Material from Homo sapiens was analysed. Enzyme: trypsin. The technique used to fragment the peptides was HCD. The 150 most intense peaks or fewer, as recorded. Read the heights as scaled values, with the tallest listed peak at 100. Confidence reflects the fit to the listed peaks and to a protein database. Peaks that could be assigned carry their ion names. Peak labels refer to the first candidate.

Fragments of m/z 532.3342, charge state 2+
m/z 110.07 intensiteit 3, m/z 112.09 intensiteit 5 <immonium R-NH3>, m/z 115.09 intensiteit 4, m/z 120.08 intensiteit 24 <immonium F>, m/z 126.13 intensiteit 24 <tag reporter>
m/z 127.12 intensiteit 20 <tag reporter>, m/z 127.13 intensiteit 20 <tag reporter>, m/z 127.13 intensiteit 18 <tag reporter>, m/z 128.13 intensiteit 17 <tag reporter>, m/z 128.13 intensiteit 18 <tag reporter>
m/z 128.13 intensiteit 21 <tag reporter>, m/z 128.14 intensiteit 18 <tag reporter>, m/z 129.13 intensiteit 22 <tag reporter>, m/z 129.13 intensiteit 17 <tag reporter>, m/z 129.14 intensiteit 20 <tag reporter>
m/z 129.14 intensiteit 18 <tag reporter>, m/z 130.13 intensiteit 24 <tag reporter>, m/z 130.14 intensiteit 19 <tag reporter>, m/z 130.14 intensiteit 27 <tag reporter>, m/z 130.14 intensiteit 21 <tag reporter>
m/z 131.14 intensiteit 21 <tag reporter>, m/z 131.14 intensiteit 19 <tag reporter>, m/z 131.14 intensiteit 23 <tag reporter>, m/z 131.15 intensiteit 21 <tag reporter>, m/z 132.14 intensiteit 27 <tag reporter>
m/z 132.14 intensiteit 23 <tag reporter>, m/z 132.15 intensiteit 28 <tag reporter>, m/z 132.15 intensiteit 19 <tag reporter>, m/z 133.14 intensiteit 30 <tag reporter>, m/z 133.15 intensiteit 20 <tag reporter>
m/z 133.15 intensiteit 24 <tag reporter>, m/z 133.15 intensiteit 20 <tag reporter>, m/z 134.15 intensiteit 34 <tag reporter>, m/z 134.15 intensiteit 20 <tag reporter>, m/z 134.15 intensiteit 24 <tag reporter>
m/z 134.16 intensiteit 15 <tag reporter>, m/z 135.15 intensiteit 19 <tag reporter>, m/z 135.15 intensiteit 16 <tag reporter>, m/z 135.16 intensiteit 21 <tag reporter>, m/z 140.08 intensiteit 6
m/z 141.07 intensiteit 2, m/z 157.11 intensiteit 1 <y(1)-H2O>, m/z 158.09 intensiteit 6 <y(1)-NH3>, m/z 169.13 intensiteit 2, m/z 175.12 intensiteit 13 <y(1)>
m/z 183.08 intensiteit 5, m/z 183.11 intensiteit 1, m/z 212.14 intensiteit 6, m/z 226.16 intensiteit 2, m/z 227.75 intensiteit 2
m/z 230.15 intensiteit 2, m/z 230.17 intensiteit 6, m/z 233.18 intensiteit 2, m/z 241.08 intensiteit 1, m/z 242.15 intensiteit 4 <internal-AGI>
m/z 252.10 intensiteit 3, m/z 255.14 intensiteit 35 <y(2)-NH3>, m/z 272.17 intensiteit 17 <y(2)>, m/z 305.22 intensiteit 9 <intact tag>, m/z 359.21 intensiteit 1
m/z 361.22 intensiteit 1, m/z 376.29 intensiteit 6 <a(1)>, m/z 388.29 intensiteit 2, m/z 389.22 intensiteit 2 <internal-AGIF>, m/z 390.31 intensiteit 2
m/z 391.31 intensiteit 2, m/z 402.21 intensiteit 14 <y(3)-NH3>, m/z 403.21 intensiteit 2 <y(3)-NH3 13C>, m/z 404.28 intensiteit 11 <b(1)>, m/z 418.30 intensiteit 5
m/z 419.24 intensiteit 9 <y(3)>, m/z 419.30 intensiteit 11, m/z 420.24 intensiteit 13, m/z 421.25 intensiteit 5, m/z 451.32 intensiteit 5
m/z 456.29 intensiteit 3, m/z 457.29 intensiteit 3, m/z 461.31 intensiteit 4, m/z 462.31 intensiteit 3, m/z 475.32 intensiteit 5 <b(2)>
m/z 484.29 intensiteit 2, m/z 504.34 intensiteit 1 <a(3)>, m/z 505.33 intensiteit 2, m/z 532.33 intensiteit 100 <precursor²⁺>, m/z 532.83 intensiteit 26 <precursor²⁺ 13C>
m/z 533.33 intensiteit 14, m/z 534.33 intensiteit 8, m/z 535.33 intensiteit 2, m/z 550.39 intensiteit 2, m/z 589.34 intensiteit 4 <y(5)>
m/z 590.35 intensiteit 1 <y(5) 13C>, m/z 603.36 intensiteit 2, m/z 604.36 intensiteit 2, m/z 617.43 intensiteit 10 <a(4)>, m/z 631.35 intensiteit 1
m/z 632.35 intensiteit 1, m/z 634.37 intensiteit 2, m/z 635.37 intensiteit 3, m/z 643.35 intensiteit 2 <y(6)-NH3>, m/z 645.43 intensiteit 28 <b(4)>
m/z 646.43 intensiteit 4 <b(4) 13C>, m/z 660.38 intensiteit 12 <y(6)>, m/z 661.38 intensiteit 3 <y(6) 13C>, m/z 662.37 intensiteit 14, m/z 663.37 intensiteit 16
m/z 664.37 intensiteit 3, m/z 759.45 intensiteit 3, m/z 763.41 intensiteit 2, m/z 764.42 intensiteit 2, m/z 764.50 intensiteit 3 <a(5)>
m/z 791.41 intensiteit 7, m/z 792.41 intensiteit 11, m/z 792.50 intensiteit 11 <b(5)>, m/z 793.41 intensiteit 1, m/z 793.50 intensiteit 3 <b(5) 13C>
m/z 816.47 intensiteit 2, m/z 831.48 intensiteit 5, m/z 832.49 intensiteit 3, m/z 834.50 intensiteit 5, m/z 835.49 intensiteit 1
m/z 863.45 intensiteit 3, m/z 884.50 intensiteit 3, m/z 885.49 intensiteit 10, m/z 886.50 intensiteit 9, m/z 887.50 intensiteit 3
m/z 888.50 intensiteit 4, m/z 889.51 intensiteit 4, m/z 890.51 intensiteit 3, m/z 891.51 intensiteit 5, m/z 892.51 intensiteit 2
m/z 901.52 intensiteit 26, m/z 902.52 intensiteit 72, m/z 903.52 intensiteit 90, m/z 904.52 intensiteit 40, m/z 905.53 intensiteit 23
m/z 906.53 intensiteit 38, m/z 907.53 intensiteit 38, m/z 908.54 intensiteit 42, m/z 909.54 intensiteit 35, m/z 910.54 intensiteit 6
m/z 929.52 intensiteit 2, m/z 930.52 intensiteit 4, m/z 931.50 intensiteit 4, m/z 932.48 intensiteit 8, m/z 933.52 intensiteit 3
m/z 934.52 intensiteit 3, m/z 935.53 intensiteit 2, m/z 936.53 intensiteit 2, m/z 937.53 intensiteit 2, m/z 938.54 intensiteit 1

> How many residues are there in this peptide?
Residue count: 7.

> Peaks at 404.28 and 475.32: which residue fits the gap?
Subtraction gives 71.04, which matches the residue mass of alanine (A) (71.04).

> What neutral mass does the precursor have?
1062.654 Da, the result of (m/z minus 1.00728) times 2.

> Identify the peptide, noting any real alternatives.
  [+304.2071]-VAGIFPR, 0.95

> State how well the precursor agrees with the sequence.
The mass error is +2.6 ppm, as the calculated m/z is 532.3328.